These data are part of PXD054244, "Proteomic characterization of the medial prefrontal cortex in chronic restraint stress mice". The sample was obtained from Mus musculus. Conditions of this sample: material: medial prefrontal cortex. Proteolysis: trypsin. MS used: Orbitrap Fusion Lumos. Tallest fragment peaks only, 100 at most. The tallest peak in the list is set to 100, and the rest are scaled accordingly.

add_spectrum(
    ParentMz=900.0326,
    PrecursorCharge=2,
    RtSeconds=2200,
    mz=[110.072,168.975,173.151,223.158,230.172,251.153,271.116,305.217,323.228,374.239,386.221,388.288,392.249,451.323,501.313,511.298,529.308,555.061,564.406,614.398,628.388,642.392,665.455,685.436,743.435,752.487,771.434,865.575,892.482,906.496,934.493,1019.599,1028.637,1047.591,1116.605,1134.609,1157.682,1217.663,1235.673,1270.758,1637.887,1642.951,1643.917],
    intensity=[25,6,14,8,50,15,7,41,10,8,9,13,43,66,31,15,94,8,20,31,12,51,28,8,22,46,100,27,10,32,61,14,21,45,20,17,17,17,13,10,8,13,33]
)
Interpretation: [TMTpro]-SHLEYLSTLK[TMTpro] - 99%
PTMs: a TMTpro tag on the N-terminus and a TMTpro tag on K10; Chemical formula: C70[13C]14H137N15[15N]4O23; Precursor mass error: +1.1 ppm; Cleavages seen: 9 of 9; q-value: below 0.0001; Organism: Mus musculus; Precursor neutral mass: 1798.051 Da; Residues the ladder does not order: none
Marked peaks: 771.434 b4 | 529.308 b2 | 451.323 y1 | 934.493 b5 | 642.392 b3 | 752.487 y4 | 1047.591 b6 | 392.249 b1 | 305.217 cleaved tag | 614.398 a3 | 501.313 a2 | 665.455 y3 | 865.575 y5 | 110.072 imm. H | 1028.637 y6 | 1116.605 b7-H2O | 564.406 y2 | 1217.663 b8-H2O | 1134.609 b7 | 1157.682 y7 | 251.153 int HL | 511.298 b2-H2O | 1235.673 b8 | 1270.758 y8 | 223.158 int HL-CO